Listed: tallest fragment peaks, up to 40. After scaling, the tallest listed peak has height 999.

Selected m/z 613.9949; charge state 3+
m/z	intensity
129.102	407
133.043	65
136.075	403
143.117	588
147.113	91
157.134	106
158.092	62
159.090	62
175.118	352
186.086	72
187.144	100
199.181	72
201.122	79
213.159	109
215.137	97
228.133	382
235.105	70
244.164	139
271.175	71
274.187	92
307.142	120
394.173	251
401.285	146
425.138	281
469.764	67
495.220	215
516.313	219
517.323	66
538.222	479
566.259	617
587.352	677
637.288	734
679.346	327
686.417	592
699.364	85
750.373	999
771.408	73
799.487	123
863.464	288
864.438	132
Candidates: {"(+57.02)-DHDLVILLNAIATSC(+57.02)K": "45%", "DH(+57.02)DLVILLNAIATSC(+57.02)K": "15%", "D(+57.02)HDLVILLNAIATSC(+57.02)K": "5%", "DHD(+57.02)LVILLNAIATSC(+57.02)K": "5%"}
Observed mass: 1838.963 Da
Fragment annotation (top candidate): {"129.102": "y1-H2O", "133.043": "imm(C(cam))", "147.113": "y1", "158.092": "int(NA-CO)", "186.086": "int(NA)", "213.159": "int(LV)", "228.133": "int(LN)", "307.142": "y2", "394.173": "y3", "425.138": "b3", "495.220": "y4", "538.222": "b4", "566.259": "y5", "637.288": "b5", "679.346": "y6", "750.373": "b6", "863.464": "b7"}

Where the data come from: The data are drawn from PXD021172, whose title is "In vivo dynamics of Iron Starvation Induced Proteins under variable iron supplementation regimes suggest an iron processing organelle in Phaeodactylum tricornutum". Species sampled: Phaeodactylum tricornutum. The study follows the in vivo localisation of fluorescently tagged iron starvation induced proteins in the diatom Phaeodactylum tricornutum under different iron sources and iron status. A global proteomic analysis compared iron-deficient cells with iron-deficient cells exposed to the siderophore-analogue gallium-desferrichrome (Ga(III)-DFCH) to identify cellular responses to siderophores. Conditions of this sample: material: cells. Protease: trypsin. Mass spectrometer: Q Exactive Plus.